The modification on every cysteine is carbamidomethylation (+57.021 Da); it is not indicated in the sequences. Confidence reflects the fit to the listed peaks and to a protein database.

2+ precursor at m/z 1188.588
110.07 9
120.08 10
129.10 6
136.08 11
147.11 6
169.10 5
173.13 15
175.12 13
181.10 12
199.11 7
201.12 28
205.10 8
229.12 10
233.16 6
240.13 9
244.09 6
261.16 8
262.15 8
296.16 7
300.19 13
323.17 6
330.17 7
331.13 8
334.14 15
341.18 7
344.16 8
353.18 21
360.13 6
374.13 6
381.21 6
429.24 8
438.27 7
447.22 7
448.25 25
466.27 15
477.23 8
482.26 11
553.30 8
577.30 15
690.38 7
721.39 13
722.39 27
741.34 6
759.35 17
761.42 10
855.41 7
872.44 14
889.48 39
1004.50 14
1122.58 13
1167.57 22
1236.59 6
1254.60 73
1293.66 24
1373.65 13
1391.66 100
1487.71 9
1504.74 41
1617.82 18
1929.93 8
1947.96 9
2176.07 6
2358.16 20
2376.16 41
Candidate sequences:
1) SLVESNELLHSYDQAIESVSR (confidence 0.99)
Elemental formula: C101H162N28O38; Theoretical neutral mass: 2375.1605 Da; Intensity explained: 68%; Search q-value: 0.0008; Precursor neutral mass: 2375.161 Da; Order not fixed by the main ion series: S1-L2, S5-E7, S18-V19
Annotated peaks:
110.07 9 imm. H
120.08 10 ?
129.10 6 ?
136.08 11 imm. Y
147.11 6 ?
169.10 5 ?
173.13 15 a2
175.12 13 y1
181.10 12 ?
199.11 7 ?
201.12 28 b2
205.10 8 ?
229.12 10 internal VE
233.16 6 ?
240.13 9 ?
244.09 6 internal NE
261.16 8 ?
262.15 8 y2
296.16 7 ?
300.19 13 b3
323.17 6 ?
330.17 7 internal IES
331.13 8 internal ESN
334.14 15 ?
341.18 7 ?
344.16 8 ?
353.18 21 ?
360.13 6 ?
374.13 6 ?
381.21 6 ?
429.24 8 b4
438.27 7 ?
447.22 7 ?
448.25 25 y4
466.27 15 ?
477.23 8 ?
482.26 11 ?
553.30 8 ?
577.30 15 y5
690.38 7 y6
721.39 13 ?
722.39 27 ?
741.34 6 b7-H2O
759.35 17 b7
761.42 10 y7
855.41 7 b8-NH3
872.44 14 b8
889.48 39 y8
1004.50 14 y9
1122.58 13 b10
1167.57 22 y10
1236.59 6 y11-H2O
1254.60 73 y11
1293.66 24 ?
1373.65 13 y12-H2O
1391.66 100 y12
1487.71 9 b13
1504.74 41 y13
1617.82 18 y14
1929.93 8 y17-H2O
1947.96 9 y17
2176.07 6 y19
2358.16 20 ?
2376.16 41 p

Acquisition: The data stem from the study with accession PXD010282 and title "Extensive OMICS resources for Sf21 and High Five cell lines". Organisms in this study: Spodoptera frugiperda and Trichoplusia ni. The sample: strain: Sf21; material: cells; extract: tryptic peptides, high pH reversed-phase prefractionated; method: MaxQuant Andromeda peak list, HCD FTMS. Digested with trypsin. Fragments with a clear isotope pattern were recalculated as singly charged ions.